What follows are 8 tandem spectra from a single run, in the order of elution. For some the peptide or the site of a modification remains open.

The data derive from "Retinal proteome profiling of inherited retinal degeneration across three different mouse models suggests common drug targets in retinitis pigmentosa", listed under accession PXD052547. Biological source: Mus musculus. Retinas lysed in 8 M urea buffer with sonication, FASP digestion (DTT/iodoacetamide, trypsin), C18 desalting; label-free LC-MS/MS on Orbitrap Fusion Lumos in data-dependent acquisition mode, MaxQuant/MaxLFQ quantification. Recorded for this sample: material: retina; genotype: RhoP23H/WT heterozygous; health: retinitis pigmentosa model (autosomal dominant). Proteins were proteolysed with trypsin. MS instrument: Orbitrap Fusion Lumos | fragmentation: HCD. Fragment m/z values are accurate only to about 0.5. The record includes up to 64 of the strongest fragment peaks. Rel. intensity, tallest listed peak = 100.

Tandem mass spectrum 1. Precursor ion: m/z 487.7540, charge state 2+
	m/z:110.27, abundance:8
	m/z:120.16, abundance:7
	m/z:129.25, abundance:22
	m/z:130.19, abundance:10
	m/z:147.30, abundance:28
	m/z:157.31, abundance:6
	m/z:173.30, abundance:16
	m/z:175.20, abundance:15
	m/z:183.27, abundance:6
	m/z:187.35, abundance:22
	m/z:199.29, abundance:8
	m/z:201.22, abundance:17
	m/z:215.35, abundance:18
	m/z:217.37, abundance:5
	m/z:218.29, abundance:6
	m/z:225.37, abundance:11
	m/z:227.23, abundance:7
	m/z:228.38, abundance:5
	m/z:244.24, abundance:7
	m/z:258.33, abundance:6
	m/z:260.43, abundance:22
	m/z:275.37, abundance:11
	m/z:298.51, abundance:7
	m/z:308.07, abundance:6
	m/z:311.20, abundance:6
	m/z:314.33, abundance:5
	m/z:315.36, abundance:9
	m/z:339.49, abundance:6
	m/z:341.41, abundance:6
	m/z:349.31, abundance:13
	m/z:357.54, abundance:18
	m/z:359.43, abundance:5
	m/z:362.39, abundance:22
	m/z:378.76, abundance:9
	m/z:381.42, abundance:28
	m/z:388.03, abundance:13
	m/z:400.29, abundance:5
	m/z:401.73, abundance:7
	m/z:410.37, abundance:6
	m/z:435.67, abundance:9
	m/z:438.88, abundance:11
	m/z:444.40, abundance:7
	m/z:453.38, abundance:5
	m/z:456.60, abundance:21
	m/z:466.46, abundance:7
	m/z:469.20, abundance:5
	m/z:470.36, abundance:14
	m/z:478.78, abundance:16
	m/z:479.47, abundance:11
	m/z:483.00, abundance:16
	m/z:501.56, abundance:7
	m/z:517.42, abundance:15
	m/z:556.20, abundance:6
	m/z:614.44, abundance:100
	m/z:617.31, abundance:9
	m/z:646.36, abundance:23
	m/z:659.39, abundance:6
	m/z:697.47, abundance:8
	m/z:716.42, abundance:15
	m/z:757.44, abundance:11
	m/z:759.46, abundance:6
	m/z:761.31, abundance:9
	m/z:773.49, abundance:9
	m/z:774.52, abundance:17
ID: EAGGEAAVAAK with an M+1 precursor [almost certain]
Protein's organism: Mus musculus; Precursor neutral mass: 973.493 Da (M+1 peak)
Fragment ions: 129.25 y1-H2O | 147.30 y1 | 173.30 a2 | 183.27 b2-H2O | 201.22 b2 | 218.29 y2 | 258.33 b3 | 315.36 b4 | 444.40 b5 | 659.39 y7 | 716.42 y8 | 773.49 y9

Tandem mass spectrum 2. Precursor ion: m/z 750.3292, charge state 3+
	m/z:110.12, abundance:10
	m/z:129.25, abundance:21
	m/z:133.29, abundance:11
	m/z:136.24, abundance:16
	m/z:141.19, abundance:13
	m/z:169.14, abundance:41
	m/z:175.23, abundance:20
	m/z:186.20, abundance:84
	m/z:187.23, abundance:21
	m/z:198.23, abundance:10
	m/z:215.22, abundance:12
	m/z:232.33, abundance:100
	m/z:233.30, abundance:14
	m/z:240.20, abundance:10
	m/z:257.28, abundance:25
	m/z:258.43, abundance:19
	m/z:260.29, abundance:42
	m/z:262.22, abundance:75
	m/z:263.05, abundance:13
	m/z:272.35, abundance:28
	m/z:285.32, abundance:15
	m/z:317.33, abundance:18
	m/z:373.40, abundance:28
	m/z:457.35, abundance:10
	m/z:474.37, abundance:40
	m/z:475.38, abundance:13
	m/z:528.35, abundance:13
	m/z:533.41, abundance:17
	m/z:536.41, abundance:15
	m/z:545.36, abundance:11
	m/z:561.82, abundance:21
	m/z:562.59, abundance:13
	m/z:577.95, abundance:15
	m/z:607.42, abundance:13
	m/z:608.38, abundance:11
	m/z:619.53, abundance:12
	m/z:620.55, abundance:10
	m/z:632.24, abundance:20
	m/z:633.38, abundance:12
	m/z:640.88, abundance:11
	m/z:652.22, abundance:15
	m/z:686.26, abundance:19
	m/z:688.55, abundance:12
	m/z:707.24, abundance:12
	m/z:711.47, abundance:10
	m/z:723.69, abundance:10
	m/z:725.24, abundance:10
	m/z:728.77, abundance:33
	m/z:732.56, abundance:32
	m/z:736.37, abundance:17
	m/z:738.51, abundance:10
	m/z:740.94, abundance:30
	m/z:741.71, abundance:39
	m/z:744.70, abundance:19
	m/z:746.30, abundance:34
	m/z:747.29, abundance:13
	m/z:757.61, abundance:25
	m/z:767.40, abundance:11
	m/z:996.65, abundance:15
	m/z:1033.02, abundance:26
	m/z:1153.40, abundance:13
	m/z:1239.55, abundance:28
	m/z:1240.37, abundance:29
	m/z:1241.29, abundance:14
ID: GQAGEYEC[Carbamidomethyl]VTHNGVNSAPDSR with an M+1 precursor [more likely than not]; or GQAGEYEC[Carbamidomethyl]VTHN[Deamidated]GVNSAPDSR [less likely]
Protein's organism: Mus musculus; Precursor neutral mass: 2247.966 Da (M+1 peak)
Fragment ions, assuming the first: 110.12 imm. H | 136.24 imm. Y | 169.14 b2-NH3 | 175.23 y1 | 186.20 b2 | 240.20 b3-NH3 | 257.28 b3 | 262.22 y2 | 474.37 y4 | 475.38 y4 isotope | 528.35 y5-NH3 | 545.36 y5 | 746.30 y7 | 747.29 y7 isotope | 757.61 y14 2+ | 996.65 y18 2+

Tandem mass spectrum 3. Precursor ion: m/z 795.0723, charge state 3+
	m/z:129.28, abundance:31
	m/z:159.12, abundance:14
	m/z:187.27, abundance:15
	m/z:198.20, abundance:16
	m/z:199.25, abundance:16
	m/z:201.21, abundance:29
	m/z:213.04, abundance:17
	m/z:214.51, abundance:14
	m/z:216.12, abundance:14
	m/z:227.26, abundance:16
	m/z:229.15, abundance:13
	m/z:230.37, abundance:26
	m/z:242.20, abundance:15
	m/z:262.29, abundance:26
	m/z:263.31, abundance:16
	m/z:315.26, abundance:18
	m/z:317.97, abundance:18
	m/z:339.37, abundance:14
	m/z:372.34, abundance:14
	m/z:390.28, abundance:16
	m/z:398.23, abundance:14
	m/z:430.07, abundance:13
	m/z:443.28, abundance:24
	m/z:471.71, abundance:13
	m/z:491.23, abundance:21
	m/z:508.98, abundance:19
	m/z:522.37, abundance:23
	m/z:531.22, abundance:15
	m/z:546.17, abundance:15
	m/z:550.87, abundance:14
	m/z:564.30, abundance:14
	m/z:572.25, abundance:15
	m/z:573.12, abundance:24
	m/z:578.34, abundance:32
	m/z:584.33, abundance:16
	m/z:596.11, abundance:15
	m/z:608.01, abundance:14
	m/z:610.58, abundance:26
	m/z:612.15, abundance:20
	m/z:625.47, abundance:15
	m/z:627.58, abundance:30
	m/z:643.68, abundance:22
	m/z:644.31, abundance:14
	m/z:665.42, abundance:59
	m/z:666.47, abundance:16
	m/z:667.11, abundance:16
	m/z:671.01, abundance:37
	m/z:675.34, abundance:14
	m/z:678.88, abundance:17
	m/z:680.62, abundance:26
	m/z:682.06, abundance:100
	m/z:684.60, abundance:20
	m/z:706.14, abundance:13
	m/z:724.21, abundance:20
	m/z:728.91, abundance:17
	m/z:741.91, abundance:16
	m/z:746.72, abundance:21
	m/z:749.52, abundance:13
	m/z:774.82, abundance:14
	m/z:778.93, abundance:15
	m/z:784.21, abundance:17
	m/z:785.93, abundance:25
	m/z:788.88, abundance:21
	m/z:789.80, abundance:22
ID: SKVQSLTDALTQSSASLSSTQDK with an M+1 precursor [highly likely]; or SKVQSLTDALTQ[Deamidated]SSASLSSTQDK [less likely]
A deamidated peptide is hard to tell from a heavier isotope of the unmodified one.
Protein's organism: Mus musculus; Precursor neutral mass: 2382.195 Da (M+1 peak)
Fragment ions, assuming the first: 129.28 y1-H2O | 198.20 b2-H2O | 216.12 b2 | 262.29 y2 | 315.26 b3 | 390.28 y3 | 443.28 b4 | 491.23 y4 | 522.37 b10 2+ | 573.12 b11 2+ | 578.34 y5 | 625.47 b6-H2O | 665.42 y6 | 666.47 y6 isotope | 680.62 b13 2+ | 724.21 b14 2+

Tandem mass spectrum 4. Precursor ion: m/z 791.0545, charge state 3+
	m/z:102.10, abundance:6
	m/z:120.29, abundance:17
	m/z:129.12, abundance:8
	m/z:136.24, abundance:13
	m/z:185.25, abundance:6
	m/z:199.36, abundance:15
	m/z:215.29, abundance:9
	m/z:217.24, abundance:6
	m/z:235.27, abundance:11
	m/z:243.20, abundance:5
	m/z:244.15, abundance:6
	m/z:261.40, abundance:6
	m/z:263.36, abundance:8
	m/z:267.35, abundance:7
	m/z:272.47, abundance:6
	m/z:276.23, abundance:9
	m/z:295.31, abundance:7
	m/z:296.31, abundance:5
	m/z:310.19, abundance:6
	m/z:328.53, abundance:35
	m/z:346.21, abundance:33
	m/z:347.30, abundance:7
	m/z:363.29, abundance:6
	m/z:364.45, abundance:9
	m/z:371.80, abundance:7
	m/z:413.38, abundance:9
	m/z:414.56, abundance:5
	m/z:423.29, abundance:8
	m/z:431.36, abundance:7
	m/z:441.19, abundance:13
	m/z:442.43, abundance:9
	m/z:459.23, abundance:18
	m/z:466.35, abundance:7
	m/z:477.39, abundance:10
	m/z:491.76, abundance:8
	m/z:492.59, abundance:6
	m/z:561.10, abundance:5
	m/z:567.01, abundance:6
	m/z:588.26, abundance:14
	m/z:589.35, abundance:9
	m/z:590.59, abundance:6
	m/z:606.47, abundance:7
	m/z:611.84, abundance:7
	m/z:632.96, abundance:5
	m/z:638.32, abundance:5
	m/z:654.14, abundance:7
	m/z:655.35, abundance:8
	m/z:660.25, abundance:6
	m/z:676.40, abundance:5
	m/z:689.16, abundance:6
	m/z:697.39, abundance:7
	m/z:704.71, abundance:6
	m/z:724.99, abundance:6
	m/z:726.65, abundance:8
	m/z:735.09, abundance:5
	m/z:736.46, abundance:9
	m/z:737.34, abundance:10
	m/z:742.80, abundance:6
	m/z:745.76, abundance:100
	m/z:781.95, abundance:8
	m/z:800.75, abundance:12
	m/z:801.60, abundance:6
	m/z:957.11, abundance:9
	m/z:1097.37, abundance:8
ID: ESEIFFQPSQGYRPPPFSEK with an M+1 precursor [more likely than not]; or ESEIFFQPSQ[Deamidated]GYRPPPFSEK [less likely]
A deamidated peptide is hard to tell from a heavier isotope of the unmodified one.
Protein's organism: Mus musculus; Precursor neutral mass: 2370.142 Da (M+1 peak)
Fragment ions, assuming the first: 102.10 a1 | 120.29 imm. F | 129.12 y1-H2O | 136.24 imm. Y | 217.24 b2 | 276.23 y2 | 346.21 b3 | 363.29 y3 | 441.19 b4-H2O | 459.23 b4 | 588.26 b5-H2O or b10-H2O 2+ | 606.47 b5 | 736.46 y13-H2O 2+ or b6-NH3 | 745.76 y13 2+

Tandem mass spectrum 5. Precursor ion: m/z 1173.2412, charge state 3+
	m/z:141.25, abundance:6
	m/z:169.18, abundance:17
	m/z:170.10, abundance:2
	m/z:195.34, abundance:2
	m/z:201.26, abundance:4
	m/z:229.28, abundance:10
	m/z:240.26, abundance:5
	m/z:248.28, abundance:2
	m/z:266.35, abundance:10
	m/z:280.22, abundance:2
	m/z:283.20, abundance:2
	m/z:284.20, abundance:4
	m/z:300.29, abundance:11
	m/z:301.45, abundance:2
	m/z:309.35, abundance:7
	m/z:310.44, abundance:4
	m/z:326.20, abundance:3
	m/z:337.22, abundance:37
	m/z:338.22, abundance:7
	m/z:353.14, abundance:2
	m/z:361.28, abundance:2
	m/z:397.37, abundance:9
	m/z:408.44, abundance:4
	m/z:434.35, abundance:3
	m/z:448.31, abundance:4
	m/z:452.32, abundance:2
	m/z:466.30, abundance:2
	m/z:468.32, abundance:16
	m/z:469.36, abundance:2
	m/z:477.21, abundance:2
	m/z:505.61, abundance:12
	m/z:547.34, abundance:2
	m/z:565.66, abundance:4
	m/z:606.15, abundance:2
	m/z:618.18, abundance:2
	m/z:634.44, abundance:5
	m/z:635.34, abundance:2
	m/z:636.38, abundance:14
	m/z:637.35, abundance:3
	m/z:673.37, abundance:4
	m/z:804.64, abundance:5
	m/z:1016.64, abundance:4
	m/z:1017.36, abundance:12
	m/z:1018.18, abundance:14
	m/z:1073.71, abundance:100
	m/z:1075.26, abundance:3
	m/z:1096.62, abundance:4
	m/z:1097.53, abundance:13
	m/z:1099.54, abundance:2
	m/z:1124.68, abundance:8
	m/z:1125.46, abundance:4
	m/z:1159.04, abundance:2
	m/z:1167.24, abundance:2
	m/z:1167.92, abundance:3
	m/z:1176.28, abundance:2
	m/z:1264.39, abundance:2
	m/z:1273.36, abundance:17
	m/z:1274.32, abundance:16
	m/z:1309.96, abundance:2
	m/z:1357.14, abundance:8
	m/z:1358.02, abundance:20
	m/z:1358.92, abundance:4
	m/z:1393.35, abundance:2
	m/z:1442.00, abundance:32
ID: DLAPAPAPAPAPSLPGN[Deamidated]LGDGTLSC[Carbamidomethyl]RPEC[Carbamidomethyl]SGELTK [less likely]; or DLAPAPAPAPAPSLPGNLGDGTLSC[Carbamidomethyl]RPEC[Carbamidomethyl]SGELTK with an M+1 precursor [less likely]
Precursor neutral mass: 3516.702 Da
Fragment ions, assuming the first: 201.26 a2 | 229.28 b2 | 248.28 y2 | 300.29 b3 | 397.37 b4 | 468.32 b5 | 469.36 b5 isotope | 634.44 y6 | 635.34 y6 isotope | 636.38 b7 | 637.35 b7 isotope | 804.64 b9 | 1073.71 y32 3+ | 1097.53 y33 3+ | 1358.02 y26 2+ | 1393.35 y27 2+ | 1442.00 y28 2+

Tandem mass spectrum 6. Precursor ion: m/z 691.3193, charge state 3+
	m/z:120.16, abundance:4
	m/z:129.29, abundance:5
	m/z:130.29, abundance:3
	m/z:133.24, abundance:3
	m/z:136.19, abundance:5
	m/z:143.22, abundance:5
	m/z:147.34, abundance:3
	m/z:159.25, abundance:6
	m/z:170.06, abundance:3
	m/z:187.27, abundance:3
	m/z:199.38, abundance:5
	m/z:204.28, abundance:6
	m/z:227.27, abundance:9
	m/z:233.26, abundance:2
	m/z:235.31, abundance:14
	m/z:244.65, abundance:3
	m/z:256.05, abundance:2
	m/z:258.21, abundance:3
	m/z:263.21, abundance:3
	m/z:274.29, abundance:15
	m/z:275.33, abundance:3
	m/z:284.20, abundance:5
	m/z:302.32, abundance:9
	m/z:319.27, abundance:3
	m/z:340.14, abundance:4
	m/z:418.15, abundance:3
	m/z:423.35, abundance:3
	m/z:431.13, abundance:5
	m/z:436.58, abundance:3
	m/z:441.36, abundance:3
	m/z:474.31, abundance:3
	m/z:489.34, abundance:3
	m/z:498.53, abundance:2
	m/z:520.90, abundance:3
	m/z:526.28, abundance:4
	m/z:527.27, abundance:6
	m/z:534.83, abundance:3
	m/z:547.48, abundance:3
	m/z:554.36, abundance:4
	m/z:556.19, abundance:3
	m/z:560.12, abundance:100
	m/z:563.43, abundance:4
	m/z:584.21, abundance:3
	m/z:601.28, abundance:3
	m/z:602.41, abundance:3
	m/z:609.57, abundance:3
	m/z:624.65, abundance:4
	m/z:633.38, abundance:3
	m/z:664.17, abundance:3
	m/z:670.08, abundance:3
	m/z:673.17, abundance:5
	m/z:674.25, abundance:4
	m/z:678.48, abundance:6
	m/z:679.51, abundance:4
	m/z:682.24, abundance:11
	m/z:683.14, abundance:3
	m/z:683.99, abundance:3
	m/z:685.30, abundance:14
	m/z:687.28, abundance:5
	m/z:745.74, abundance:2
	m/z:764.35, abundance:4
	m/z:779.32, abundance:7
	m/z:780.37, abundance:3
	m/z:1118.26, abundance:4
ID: DWEIC[Carbamidomethyl]HNLGVC[Carbamidomethyl]YTYLK with an M+1 precursor [almost certain]
Protein's organism: Mus musculus; Precursor neutral mass: 2070.936 Da (M+1 peak)
Fragment ions: 136.19 imm. Y | 274.29 a2 | 302.32 b2 | 423.35 y3 | 431.13 b3 | 534.83 b8 2+ | 563.43 b9 2+ | 685.30 precursor-H2O 3+ | 687.28 y5 | 764.35 y12 2+

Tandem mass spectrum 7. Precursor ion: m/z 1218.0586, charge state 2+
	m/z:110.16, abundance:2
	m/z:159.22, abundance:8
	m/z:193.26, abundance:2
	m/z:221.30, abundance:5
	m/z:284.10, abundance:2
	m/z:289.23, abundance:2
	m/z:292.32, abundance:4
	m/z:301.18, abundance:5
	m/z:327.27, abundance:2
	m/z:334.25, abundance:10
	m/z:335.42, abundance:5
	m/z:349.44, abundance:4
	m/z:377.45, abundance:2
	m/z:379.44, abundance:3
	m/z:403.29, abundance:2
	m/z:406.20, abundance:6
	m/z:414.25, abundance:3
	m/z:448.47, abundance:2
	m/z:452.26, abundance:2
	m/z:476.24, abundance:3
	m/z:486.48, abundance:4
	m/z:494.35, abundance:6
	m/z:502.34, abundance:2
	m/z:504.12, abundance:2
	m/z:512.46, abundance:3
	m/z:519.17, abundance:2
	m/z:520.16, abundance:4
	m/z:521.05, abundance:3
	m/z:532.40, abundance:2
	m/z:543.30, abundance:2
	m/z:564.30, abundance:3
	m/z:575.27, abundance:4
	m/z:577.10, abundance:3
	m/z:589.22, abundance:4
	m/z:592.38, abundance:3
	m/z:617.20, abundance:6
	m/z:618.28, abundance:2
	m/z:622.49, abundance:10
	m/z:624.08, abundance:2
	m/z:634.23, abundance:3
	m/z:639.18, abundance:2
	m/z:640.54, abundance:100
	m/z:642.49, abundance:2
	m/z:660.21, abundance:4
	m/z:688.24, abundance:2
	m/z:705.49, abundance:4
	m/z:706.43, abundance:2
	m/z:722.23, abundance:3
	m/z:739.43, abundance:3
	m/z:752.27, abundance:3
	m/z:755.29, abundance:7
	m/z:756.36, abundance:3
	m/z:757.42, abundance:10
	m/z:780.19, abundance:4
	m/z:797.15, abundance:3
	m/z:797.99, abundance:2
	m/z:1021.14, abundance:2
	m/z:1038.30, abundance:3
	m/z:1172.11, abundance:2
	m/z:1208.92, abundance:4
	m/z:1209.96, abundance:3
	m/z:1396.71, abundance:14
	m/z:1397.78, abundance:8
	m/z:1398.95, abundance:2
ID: GYIWNYGAIPQTWEDPGHSDK with an M+1 precursor [highly likely]
Protein's organism: Mus musculus; Precursor neutral mass: 2434.103 Da (M+1 peak)
Fragment ions: 110.16 imm. H | 159.22 imm. W | 193.26 a2 | 221.30 b2 | 334.25 b3 | 349.44 y3 | 486.48 y4 | 502.34 b4-H2O | 543.30 y5 | 622.49 y6-H2O | 640.54 y6 | 1208.92 precursor-H2O 2+ | 1396.71 y12 | 1397.78 y12 isotope

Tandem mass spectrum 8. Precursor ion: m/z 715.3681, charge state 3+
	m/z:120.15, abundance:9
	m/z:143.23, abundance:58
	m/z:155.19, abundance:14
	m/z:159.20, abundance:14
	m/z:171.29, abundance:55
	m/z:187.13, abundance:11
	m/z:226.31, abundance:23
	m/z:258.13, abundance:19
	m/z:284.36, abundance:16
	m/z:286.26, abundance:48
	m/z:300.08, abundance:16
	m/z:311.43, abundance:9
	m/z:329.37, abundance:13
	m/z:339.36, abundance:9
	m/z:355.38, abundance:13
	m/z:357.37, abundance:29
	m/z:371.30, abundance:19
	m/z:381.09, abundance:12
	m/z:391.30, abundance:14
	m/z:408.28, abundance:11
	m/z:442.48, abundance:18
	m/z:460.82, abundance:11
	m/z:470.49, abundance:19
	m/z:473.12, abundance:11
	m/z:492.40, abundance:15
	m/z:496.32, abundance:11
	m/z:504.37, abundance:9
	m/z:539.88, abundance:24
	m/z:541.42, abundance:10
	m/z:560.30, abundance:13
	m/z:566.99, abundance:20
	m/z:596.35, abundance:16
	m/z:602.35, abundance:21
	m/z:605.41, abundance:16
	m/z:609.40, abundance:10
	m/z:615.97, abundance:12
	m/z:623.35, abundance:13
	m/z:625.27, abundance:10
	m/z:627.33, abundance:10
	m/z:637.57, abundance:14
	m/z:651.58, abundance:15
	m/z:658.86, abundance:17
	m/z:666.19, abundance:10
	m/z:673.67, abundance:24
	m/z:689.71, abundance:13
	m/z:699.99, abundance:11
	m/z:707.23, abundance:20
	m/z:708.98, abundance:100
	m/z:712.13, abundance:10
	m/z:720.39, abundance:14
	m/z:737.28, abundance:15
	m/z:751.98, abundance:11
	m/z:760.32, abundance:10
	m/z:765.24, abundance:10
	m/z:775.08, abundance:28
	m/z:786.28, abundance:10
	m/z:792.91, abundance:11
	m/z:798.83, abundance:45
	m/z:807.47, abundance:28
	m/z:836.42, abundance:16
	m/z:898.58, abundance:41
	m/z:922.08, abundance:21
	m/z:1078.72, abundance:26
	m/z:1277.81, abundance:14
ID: C[Carbamidomethyl]VPSEPKLSLSFALADGSHK with an M+1 precursor [highly likely]
Protein's organism: Mus musculus; Precursor neutral mass: 2143.082 Da (M+1 peak)
Fragment ions: 120.15 imm. F | 284.36 y2 | 329.37 a3 | 357.37 b3 | 371.30 y3 | 492.40 y14 3+ | 673.67 y13 2+ or b12 2+ | 708.98 b13 2+ | 786.28 y15 2+ | 798.83 y8